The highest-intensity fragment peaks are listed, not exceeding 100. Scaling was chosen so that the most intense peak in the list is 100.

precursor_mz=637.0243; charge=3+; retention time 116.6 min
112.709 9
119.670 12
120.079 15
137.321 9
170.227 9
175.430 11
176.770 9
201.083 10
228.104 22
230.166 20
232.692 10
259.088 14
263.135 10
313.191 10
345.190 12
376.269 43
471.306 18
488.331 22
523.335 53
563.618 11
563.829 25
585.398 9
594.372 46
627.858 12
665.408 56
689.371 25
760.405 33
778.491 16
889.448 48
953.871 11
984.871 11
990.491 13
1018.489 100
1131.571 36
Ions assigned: b6 1018.49; y4 665.41; y2 523.34; b5 889.45; y3 594.37; y1 376.27; b7 1131.57; b4 760.41; b3 689.37; whole tag 230.17; b2 471.31; y5 778.49; imm F 120.08; internal-EE 259.09; a6 990.49; internal-AE 201.08
Suggested sequence: [TMT6plex]-IQW[Dioxidation]AEELIAAFK[TMT6plex]
Estimated confidence: 90%
Formula: C84[13C]8H143N17[15N]2O24 | Theoretical neutral mass: 1908.0762 Da | Bond coverage: 10 of 11

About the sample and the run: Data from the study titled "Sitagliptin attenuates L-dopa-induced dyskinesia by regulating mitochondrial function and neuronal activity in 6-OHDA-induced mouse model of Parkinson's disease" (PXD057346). Species of origin: Mus musculus. Recorded for this sample: run type: fraction series; material: striatum; mixed conditions: vehicle + L-dopa and sitagliptin + L-dopa; fraction: fraction 01. The proteins had been digested by trypsin. Recorded with HCD fragmentation (instrument: Orbitrap Exploris 240).